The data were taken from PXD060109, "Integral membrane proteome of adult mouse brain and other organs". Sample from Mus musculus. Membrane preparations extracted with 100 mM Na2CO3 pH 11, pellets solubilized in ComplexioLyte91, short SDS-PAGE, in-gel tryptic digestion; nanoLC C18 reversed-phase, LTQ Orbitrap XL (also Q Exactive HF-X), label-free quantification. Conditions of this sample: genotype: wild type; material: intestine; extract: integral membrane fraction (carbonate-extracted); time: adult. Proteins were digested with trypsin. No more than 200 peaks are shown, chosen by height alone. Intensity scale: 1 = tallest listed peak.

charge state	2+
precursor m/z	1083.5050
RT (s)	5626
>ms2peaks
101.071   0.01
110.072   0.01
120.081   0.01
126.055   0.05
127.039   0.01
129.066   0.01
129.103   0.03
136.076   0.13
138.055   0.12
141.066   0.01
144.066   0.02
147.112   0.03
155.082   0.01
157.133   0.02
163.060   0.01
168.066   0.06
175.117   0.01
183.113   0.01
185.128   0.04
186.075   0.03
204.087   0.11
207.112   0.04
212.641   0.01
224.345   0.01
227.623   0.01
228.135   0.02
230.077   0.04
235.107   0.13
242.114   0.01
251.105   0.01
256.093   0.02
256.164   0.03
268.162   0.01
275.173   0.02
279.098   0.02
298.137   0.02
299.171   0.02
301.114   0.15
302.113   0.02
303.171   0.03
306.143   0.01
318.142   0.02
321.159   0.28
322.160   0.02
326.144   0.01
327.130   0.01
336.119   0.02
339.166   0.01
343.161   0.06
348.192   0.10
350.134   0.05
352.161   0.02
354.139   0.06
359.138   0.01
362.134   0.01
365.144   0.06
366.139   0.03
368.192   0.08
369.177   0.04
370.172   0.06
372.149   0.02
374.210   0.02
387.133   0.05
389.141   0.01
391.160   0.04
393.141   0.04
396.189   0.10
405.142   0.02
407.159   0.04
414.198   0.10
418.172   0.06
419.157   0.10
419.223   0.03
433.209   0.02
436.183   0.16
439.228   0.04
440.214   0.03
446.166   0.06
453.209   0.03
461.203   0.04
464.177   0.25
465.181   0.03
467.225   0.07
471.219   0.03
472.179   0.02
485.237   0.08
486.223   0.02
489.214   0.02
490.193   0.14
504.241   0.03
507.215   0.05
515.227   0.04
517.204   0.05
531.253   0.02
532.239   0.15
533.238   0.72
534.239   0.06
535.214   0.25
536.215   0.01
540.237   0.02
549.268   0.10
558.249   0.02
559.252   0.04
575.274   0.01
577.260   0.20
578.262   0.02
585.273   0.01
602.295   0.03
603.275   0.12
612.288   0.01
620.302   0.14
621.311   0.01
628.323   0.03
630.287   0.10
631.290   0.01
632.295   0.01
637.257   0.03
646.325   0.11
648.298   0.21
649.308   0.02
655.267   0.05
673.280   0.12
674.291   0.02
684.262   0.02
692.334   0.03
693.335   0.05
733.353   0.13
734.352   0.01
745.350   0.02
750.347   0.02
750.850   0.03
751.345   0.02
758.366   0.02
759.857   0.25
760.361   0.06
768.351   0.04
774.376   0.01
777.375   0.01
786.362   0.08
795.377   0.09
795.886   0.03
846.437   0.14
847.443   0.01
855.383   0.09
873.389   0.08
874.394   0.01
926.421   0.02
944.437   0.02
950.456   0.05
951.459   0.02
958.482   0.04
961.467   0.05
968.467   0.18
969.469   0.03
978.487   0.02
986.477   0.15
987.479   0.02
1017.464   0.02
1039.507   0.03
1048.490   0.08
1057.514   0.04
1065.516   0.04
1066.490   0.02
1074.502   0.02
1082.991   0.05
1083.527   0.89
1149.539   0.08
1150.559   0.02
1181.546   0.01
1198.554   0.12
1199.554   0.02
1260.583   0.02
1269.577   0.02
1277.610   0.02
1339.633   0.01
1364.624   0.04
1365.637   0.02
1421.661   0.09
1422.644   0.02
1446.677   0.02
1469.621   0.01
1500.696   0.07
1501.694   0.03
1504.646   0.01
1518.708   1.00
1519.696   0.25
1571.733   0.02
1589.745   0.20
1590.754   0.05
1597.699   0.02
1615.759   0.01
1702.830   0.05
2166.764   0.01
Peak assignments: y1 +K 147.112 | y2 +C(pam) 321.159 | y3 +D 436.183 | y4 +P 533.238 | y5 +L 646.325 | y6 +S 733.353 | y7 +L 846.437 | y8 +D 961.467 | y9 +S 1048.490 | y10 +T 1149.539 | y10^2 575.274 | y11 +Q 1277.610 | y12 +S 1364.624 | y13 +G 1421.661 | y14 +P 1518.708 | y14^2 759.857 | y15 +A 1589.745 | y15^2 795.377 | y16 +L 1702.830 | b3 +GGD 230.077 | b4 +Y 393.141 | b5 +A 464.177 | b6 +L 577.260 | b7 +A 648.298 | b8 +P 745.350 | b11 +GSQ 1017.464 | y1-H2O 129.103 | y3-H2O 418.172 | y3-NH3 419.157 | y4-H2O 515.227 | y8-NH3 944.437 | y11-NH3 1260.583 | y14-H2O 1500.696 | y14-H2O^2 750.850 | y15-H2O 1571.733 | b5-H2O 446.166 | b6-H2O 559.252 | b7-H2O 630.287 | b17-H2O 1615.759 | a4 365.144 | a6 549.268 | a7 620.302 | p-H2O^2 1074.502 | internal PG 155.082 | internal AL-CO 157.133 | internal AL 185.128 | internal YA-CO 207.112 | internal YA 235.107 | internal PGS 242.114 | internal ALA 256.164 | internal DY 279.098 | internal GDY 336.119 | internal YAL 348.192 | internal DYA 350.134 | internal PGSQ 370.172 | internal PDC(pam) 387.133 | internal GDYA 407.159 | internal PGSQT 471.219 | internal PGSQTS 558.249 | Imm-Q 101.071 | Imm-Y 136.076 | y2 13C 322.160 | b5 13C 465.181 | y4 13C 534.239 | b6 13C 578.262 | a7 13C 621.311 | b7-H2O 13C 631.290 | y6 13C 734.352 | y14-H2O^2 13C 751.345 | y14^2 13C 760.361 | y7 13C 847.443 | y12 13C 1365.637 | y14-H2O 13C 1501.694 | y15 13C 1590.754
Top hit: GGDYALAPGSQTSDLSLPDC(pam)K [high, 90%]
Modified residues: propionamide on C20
Formula: C91H144N24O35S
Calculated mass: 2164.9947 Da
Backbone bonds with an ion: 18 of 20